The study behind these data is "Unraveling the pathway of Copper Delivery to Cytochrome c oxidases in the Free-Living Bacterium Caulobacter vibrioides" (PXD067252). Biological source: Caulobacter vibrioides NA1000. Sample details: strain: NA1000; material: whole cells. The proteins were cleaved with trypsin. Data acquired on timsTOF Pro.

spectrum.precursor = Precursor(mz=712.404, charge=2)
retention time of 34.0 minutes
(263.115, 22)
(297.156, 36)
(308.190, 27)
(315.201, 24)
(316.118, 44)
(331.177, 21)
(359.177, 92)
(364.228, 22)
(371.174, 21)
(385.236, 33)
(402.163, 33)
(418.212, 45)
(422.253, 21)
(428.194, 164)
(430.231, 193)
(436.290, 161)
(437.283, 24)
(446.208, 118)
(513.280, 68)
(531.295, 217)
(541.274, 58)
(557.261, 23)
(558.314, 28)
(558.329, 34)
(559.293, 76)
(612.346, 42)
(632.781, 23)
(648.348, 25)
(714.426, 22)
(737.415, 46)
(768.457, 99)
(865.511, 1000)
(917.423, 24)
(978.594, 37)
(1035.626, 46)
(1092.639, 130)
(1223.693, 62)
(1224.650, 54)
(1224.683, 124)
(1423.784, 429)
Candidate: SIMGGLPPLKPGEK [high]
Modified residues: none | Elemental formula: C64H110N16O18S | Theoretical neutral mass: 1422.7905 Da | Bonds covered: 8 of 13 | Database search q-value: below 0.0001 | Order not fixed by the main ion series: S1-I2, P8-L9, P11-K14
Peak assignments:
- 865.511: y8
- 531.295: a6
- 430.231: y4
- 428.194: b5-H2O
- 436.290: int. PPLK
- 1092.639: y11
- 446.208: b5
- 768.457: y7
- 359.177: int. IMGG
- 559.293: b6
- 1223.693: y12
- 541.274: b6-H2O
- 1035.626: y10
- 418.212: a5
- 612.346: y12²⁺
- 978.594: y9
- 558.329: y5
- 371.174: b4-H2O